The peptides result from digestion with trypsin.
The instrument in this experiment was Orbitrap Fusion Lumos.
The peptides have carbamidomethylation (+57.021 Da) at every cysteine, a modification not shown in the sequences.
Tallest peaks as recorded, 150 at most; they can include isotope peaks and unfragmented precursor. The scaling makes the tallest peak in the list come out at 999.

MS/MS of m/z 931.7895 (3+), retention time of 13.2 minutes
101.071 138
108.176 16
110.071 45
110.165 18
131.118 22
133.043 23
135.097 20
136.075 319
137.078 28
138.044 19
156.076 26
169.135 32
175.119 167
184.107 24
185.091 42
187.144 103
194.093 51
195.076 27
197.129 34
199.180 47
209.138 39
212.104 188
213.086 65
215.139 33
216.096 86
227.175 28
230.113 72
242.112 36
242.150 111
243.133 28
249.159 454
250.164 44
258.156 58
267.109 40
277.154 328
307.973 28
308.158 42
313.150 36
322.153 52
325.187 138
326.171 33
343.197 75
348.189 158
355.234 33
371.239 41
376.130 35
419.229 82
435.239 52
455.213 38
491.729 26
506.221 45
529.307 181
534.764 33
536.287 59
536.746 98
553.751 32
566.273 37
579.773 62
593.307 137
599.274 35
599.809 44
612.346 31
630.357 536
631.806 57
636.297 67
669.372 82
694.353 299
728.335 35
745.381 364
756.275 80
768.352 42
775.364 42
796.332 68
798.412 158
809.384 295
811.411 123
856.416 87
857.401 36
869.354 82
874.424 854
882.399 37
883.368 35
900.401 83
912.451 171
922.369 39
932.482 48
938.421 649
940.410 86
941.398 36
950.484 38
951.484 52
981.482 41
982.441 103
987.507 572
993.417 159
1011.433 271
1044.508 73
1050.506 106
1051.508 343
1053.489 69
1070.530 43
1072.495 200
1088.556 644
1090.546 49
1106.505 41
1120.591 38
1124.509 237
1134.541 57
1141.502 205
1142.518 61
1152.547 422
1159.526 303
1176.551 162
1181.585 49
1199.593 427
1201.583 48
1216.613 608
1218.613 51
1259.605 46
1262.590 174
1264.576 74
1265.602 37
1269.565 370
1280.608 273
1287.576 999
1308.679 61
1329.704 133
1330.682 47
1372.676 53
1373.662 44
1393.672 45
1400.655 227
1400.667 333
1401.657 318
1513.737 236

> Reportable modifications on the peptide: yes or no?
Yes. The peptide carries the following: oxidation on M23.

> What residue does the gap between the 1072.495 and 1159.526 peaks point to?
Difference 87.031, in line with serine (S) (residue mass 87.032).

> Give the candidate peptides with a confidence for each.
YLAALHENCSQLIQTIEDTGTIM(+15.99)R
Posterior probability: 0.99
Not ruled out: none found

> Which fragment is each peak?
mz,ion
1287.576,b11
874.424,y8-64
938.421,y8
1088.556,y10-64
1216.613,y11-64
987.507,y9-64
630.357,y6-64
249.159,a2
1152.547,y10
1269.565,b11-18
745.381,y13-17(2+)
1051.508,y9
1400.667,b12
277.154,b2
136.075,imm(Y)
1159.526,b10
694.353,y6
809.384,y7
1280.608,y11
1513.737,b13
1141.502,b10-18
1072.495,b9
212.104,internal-QT-18
529.307,y5-64
1262.590,y11-18
912.451,b8
175.119,y1
348.189,b3
798.412,b7
101.071,imm(Q)
325.187,internal-IQT-18
593.307,y5
1329.704,y12-64
242.150,internal-QL
1050.506,b18(2+)
187.144,internal-TI-28
536.746,b9(2+)
216.096,internal-SQ
669.372,b6
419.229,b4
343.197,internal-IQT
230.113,internal-QT
536.287,y4
258.156,y2-64
1134.541,y10-18
631.806,y11-18(2+)
322.153,y2
435.239,y3
199.180,internal-LI-28
1393.672,y12
110.071,imm(H)
250.164,a2 isotope
371.239,y3-64
267.109,internal-HE
376.130,internal-CSQ
197.129,internal-TI-18
215.139,internal-TI
355.234,internal-QLI
137.078,imm(Y) isotope
227.175,internal-LI
243.133,internal-IE
133.043,imm(C(cam))

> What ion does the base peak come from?
The ion b11 accounts for m/z 1287.576: the first 11 residues (YLAALHENCSQ), charge 1+.

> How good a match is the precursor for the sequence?
Taking 931.7897 as the calculated m/z, the error equals -0.2 ppm.

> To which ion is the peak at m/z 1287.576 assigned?
For m/z 1287.576, the assignment is b11: the first 11 residues (YLAALHENCSQ), charge 1+.